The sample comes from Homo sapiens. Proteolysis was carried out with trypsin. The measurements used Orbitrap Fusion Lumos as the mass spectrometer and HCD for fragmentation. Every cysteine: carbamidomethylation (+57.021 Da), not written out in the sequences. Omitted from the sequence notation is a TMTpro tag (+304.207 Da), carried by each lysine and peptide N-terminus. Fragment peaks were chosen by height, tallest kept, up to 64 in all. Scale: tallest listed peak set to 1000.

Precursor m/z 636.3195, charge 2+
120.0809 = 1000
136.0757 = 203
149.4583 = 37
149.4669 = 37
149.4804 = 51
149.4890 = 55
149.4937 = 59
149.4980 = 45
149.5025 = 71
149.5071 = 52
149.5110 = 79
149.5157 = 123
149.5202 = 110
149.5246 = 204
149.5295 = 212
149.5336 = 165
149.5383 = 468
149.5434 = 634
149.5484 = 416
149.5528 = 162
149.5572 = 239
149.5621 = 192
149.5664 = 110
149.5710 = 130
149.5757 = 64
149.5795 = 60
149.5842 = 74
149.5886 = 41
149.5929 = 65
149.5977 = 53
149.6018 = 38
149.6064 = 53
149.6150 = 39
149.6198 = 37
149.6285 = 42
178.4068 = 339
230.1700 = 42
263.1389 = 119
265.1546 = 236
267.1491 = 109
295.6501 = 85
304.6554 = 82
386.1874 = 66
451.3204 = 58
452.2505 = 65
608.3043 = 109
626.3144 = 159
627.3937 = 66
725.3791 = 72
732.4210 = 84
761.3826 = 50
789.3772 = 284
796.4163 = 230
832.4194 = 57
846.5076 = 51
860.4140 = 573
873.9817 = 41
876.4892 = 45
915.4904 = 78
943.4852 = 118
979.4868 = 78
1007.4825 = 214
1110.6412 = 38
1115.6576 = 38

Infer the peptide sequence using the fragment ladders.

The precursor at m/z 636.3195 with charge 2+ has a neutral mass of 1270.624 Da.

b ions in order from the N-terminus, measured from a proton (1.007):
b1 452.2505: +451.2432 = M(+15.99) with the terminal +304.21
b3 626.3144: +174.0639 = tentatively S + S
b4 789.3772: +163.0628 = Y
b5 860.4140: +71.0368 = A
b6 1007.4825: +147.0685 = F
Last b ion to whole peptide (MH+, less water): 246.14 = possibly F + V

Combined: M[+15.9949][174.0639]YAF[246.14]. These steps give only the mass of each gap.

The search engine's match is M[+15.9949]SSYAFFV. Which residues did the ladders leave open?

Gap 174.0639 -> SS (174.064)
Gap 246.14 -> FV (246.137)
Whole peptide: calculated 1270.623 Da, measured 1270.624.

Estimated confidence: almost certain, 98%
Fragment assignments: 120.0809 (imm(F)) | 136.0757 (imm(Y)) | 265.1546 (y2) | 452.2505 (b1) | 608.3043 (b3-H2O) | 626.3144 (b3) | 725.3791 (b4-CH4SO) | 761.3826 (a4) | 789.3772 (b4) | 796.4163 (b5-CH4SO) | 832.4194 (a5) | 860.4140 (b5) | 943.4852 (b6-CH4SO) | 979.4868 (a6) | 1007.4825 (b6)